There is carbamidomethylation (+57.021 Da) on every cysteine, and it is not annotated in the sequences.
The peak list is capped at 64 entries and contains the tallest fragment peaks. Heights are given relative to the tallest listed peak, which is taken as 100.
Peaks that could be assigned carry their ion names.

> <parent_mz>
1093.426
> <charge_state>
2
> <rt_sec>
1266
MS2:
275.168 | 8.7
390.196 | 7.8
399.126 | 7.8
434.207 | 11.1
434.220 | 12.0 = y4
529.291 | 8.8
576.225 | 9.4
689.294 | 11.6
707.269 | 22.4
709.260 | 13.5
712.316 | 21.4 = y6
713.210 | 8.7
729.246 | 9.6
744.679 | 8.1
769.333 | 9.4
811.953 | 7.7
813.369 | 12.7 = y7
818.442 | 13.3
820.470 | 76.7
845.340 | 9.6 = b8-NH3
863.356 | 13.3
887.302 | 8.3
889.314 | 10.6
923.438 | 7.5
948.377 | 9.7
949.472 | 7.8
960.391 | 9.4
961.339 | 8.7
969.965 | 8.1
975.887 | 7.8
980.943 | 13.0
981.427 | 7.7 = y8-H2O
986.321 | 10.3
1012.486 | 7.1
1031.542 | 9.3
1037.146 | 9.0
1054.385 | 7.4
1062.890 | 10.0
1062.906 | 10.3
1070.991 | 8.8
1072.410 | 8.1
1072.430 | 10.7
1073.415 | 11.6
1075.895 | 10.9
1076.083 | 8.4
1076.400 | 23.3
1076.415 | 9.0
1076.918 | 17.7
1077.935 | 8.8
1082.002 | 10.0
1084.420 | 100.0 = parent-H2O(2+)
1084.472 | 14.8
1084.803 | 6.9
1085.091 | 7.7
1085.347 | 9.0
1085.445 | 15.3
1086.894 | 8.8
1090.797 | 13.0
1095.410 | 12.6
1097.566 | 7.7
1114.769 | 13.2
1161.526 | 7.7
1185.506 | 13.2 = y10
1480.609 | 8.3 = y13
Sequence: QYANDNGVDGEWTYDDATK + an aluminium ion in place of three protons (+23.958 Da) (site open) [about even]
Observed mass: 2184.837 Da

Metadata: The sample was sourced from Homo sapiens. Protease used: trypsin. Instrument: Bruker Daltonics timsTOF series.